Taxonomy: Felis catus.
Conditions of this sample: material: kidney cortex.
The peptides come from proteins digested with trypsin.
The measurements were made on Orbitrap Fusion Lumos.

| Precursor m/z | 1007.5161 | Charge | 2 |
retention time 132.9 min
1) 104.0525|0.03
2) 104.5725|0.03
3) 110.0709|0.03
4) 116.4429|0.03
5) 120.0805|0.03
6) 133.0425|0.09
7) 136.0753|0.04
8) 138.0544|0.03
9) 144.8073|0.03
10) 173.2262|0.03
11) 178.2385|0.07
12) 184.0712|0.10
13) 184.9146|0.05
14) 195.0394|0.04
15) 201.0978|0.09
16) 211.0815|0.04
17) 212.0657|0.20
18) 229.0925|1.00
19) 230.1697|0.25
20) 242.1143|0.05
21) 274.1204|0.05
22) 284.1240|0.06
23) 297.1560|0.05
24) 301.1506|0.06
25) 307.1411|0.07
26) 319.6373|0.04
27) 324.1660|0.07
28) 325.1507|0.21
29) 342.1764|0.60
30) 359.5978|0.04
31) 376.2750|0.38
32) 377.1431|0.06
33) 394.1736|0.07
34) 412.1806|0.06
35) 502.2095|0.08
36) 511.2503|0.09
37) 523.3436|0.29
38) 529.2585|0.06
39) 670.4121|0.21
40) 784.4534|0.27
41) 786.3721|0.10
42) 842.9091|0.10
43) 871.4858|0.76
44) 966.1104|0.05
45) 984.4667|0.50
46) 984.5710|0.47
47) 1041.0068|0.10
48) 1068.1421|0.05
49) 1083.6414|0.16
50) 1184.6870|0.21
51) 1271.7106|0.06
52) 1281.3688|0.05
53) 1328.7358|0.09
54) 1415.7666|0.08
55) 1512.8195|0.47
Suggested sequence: NNLC[Carbamidomethyl]PSGSTVISNFFK[TMT6plex] (0.99)
Chemical formula: C86[13C]4H141N22[15N]O27S | Mass error: -0.8 ppm | Bonds covered: 14 of 15 | Protein: Tetraspanin (CD81, A0ABI7W5T5) | Taxon: Felis catus | Order not fixed by the main ion series: none
Peak identities: {"immonium F": 120.08, "immonium C(cam)": 133.04, "a2": 201.10, "b2-H2O": 211.08, "b2-NH3": 212.07, "b2": 229.09, "intact tag": 230.17, "PSG internal": 242.11, "LC[Carbamidomethyl] internal": 274.12, "b3-H2O": 324.17, "b3-NH3": 325.15, "b3": 342.18, "y1": 376.28, "b4": 502.21, "y2": 523.34, "PSGSTV internal": 529.26, "y3": 670.41, "y4": 784.45, "y5": 871.49, "y6": 984.57, "y7": 1083.64, "y8": 1184.69, "y9": 1271.71, "y10": 1328.74, "y11": 1415.77, "y12": 1512.82}